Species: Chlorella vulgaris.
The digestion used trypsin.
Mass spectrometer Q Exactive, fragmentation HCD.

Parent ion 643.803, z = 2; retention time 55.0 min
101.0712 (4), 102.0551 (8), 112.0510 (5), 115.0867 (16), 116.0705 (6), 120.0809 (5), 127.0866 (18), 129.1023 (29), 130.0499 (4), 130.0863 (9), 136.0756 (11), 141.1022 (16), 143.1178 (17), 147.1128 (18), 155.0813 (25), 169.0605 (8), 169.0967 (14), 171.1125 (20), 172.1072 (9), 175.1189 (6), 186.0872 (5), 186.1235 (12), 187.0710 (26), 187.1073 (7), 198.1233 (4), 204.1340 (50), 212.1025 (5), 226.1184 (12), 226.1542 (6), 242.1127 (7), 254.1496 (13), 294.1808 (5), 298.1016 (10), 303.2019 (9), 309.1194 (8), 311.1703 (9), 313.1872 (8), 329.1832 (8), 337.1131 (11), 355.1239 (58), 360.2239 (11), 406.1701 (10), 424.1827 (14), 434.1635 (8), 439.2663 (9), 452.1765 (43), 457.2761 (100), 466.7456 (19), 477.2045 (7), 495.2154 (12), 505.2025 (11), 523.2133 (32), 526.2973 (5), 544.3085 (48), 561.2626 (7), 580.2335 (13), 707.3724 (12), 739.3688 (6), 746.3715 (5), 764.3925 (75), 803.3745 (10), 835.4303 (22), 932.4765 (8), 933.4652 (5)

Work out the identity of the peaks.
147.1128 [y1 +K], 204.1340 [y2 +G], 303.2019 [y3 +V], 360.2239 [y4 +G], 457.2761 [y5 +P], 544.3085 [y6 +S], 707.3724 [y7 +Y], 764.3925 [y8 +G], 835.4303 [y9 +A], 932.4765 [y10 +P], 466.7456 [y10^2], 169.0605 [b2 +[Gln->pyro-Glu]-QG], 298.1016 [b3 +E], 355.1239 [b4 +G], 452.1765 [b5 +P], 523.2133 [b6 +A], 580.2335 [b7 +G], 129.1023 [y1-H2O], 130.0863 [y1-NH3], 186.1235 [y2-H2O], 187.1073 [y2-NH3], 526.2973 [y6-H2O], 337.1131 [b4-H2O], 434.1635 [b5-H2O], 505.2025 [b6-H2O], 424.1827 [a5], 495.2154 [a6], 127.0866 [internal-GP-CO], 141.1022 [internal-PA-CO], 155.0813 [internal-GP], 169.0967 [internal-PA], 187.0710 [internal-GE], 226.1184 [internal-GPA], 242.1127 [internal-SPG], 254.1496 [internal-PGV], 311.1703 [internal-PGVG], 101.0712 [imm. Q], 102.0551 [imm. E], 136.0756 [imm. Y]

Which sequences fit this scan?
[Gln->pyro-Glu]-QGEGPAGYSPGVGK
Est. probability: 0.99

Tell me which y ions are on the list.
y1, y2, y3, y4, y5, y6, y7, y8, y9 and y10.

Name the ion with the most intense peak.
m/z 457.2761 is identified as y5, representing the last 5 residues (PGVGK), charge 1+.